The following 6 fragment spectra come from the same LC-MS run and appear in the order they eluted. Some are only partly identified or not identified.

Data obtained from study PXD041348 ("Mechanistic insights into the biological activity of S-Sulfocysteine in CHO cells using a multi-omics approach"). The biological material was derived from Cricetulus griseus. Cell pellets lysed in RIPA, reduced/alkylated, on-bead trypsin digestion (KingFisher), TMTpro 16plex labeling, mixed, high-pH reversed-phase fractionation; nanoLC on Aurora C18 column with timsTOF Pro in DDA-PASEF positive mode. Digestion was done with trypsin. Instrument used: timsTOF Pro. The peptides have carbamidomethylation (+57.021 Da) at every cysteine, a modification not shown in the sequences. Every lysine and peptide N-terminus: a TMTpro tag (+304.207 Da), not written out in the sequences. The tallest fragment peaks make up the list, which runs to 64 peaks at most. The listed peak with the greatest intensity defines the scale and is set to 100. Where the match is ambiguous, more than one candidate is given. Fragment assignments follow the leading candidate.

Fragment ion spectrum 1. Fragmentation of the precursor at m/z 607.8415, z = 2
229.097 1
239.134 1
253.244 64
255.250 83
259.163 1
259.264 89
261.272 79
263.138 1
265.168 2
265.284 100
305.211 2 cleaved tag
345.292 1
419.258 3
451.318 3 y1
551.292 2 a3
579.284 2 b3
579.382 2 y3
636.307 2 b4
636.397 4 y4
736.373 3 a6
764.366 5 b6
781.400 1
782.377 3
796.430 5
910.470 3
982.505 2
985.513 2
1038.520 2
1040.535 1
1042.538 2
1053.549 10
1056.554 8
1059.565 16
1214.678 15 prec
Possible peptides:
1. CGGGAGK (40%)
2. something else (60%)
Precursor neutral mass: 1213.668 Da

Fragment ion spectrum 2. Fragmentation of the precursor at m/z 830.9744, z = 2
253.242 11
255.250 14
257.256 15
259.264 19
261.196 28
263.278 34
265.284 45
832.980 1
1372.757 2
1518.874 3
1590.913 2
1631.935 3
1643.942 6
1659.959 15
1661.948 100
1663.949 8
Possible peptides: no peptide assigned
Precursor neutral mass: 1659.934 Da

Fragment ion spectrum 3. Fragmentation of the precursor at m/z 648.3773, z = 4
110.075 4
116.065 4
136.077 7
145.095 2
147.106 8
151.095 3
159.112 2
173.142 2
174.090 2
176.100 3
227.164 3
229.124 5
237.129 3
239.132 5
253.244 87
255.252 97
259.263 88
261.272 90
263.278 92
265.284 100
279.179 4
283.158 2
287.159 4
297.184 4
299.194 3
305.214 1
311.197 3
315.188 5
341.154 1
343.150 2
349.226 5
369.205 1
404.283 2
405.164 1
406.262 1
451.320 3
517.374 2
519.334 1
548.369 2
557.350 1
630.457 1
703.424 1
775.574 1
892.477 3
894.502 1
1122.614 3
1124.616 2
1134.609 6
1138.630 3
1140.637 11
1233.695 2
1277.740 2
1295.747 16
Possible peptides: unassigned
Precursor neutral mass: 2589.480 Da

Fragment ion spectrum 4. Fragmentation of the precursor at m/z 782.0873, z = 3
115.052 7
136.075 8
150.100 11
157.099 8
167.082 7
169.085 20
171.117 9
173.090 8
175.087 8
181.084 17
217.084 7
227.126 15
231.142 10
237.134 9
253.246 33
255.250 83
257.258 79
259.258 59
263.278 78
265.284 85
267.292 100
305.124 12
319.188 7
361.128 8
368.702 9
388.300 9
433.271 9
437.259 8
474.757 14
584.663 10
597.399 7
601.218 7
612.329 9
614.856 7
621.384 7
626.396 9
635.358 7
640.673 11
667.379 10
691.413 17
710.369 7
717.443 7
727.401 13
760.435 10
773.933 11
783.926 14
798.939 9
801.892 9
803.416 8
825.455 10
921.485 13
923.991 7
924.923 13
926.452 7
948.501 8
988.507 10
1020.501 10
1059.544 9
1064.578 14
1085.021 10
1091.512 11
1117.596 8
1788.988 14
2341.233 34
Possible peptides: no reliable match
Precursor neutral mass: 2343.240 Da

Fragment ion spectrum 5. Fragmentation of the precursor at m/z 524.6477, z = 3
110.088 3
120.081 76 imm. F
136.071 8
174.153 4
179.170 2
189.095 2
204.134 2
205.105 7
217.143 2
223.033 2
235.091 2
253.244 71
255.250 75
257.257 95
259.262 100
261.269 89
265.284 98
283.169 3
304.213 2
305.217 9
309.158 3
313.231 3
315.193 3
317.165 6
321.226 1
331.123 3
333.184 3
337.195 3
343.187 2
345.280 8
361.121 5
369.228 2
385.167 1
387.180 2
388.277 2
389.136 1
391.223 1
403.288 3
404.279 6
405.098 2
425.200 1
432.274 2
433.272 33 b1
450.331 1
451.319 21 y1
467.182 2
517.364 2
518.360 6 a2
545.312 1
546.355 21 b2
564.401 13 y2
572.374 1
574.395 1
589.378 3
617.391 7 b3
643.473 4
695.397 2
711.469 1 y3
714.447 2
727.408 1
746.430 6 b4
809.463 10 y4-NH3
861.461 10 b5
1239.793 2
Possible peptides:
1. QLAEDFLK (95%)
Intensity explained: 24% | Source protein: Probable ATP-dependent RNA helicase DDX5 (Ddx5, G3HCT4) | Precursor neutral mass: 1570.921 Da

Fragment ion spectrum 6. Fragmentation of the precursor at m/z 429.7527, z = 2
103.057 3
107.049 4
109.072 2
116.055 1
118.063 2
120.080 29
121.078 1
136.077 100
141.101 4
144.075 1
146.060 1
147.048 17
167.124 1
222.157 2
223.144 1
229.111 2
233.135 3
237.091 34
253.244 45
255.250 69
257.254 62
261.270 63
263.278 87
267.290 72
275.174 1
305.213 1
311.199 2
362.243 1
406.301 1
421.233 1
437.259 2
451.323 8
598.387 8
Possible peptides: no peptide assigned
Precursor neutral mass: 857.491 Da